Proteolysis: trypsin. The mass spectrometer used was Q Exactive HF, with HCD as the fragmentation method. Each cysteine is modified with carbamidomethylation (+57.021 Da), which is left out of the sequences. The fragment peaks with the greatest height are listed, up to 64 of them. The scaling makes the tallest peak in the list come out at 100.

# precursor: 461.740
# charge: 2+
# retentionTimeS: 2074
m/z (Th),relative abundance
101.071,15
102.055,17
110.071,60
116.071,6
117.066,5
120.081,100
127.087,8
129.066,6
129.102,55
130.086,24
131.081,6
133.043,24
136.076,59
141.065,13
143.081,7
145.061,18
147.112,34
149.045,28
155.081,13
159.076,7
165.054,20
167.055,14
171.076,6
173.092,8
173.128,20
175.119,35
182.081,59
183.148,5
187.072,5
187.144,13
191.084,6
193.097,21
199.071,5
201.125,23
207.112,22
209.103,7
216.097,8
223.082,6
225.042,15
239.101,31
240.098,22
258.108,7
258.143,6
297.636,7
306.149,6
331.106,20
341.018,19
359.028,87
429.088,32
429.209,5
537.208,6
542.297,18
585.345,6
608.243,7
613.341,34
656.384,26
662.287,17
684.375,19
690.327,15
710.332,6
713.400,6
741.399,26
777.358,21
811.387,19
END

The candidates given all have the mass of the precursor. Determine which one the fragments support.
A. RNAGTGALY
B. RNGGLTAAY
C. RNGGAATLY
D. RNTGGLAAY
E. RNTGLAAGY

E, i.e. RNTGLAAGY. In terms of matched b and y ions, the counts are 2 for A, 3 for B, 3 for C, 2 for D and 6 for E.

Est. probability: 0.95
Matched peaks:
182.081: y1
239.101: y2
542.297: b5
613.341: b6
684.375: b7
741.399: b8
585.345: a6
656.384: a7
713.400: a8
136.076: imm Y